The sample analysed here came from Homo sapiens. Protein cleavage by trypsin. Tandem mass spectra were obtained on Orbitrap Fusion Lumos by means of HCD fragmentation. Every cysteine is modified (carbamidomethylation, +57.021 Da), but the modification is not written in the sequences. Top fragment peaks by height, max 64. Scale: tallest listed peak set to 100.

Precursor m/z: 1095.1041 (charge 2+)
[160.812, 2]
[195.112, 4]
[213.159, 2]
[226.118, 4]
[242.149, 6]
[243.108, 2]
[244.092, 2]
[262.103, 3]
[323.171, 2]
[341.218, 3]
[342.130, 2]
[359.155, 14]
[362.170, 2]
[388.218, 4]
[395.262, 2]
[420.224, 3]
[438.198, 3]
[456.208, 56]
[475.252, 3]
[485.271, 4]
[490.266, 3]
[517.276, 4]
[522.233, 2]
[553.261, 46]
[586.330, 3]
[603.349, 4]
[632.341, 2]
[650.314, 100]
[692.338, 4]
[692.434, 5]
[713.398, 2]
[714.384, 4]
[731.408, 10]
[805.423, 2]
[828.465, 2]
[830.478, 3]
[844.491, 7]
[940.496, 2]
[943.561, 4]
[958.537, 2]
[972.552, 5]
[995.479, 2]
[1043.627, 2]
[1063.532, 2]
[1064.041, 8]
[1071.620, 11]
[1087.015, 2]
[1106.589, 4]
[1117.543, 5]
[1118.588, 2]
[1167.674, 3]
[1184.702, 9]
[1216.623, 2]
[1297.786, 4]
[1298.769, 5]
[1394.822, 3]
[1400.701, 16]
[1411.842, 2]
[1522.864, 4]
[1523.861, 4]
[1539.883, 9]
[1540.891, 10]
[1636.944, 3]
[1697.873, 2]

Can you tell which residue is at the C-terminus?
Aspartate (D).

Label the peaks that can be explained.
y2 +QD 262.103
y3 +P 359.155
y4 +P 456.208
y5 +P 553.261
y6 +P 650.314
y10 1118.588
b2 +IQ 242.149
b4 +KD 485.271
b5 +F 632.341
b6 +V 731.408
b7 +I 844.491
b8 +Q 972.552
b9 +V 1071.620
b10 +I 1184.702
b11 +I 1297.786
b12 +N 1411.842
b13 +Q 1539.883
b14 +P 1636.944
y2-18 244.092
y3-17 342.130
y4-18 438.198
b6-18 713.398
b6-17 714.384
b10-17 1167.674
b13-17 1522.864
a9 1043.627
int. PP 195.112
int. VI 213.159
int. QP 226.118
int. NQ 243.108
int. QPP 323.171
int. VIQ 341.218
int. DFV 362.170
int. QPPP 420.224
int. DFVI 475.252
int. KDFV 490.266
int. PPPPQ 517.276
b13-17+i 1523.861
b13+i 1540.891

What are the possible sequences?
IQKDFVIQVIINQPPPPQD
P(correct): 0.99